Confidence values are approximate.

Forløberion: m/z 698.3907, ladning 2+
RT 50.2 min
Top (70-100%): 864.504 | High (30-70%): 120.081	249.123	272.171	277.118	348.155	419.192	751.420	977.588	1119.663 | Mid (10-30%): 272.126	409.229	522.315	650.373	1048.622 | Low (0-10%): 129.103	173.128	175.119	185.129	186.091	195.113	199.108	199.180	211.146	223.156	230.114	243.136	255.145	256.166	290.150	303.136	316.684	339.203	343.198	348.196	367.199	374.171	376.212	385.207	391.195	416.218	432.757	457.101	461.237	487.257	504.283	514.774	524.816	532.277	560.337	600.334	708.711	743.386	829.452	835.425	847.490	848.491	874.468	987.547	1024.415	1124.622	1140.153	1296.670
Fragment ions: y1 = 175.12, y2 = 272.17, y3 = 409.23, y4 = 522.32, y5 = 650.37, y6 = 751.42, y6^2+ = 376.21, y7 = 864.50, y7^2+ = 432.76, y8 = 977.59, y9 = 1048.62, y9^2+ = 524.82, y10 = 1119.66, y10^2+ = 560.34, b2 = 277.12, b3 = 348.16, b4 = 419.19, b5 = 532.28, b8 = 874.47, b9 = 987.55, b10 = 1124.62, y2-17 = 255.15, a2 = 249.12, a4 = 391.20, a5 = 504.28, internal AI = 185.13, internal TQ = 230.11, internal AAI = 256.17, internal EAA = 272.13, internal LTQ = 343.20, internal EAAI = 385.21, immonium F = 120.08
Leading candidate: FEAAILTQLHPR (high, 99%)
Calculated mass: 1394.7670 Da
Precursor mass error: -0.1 ppm
Stretches of unproven order: F1-E2

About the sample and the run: The origin of the sample is Homo sapiens. Fragmentation | HCD.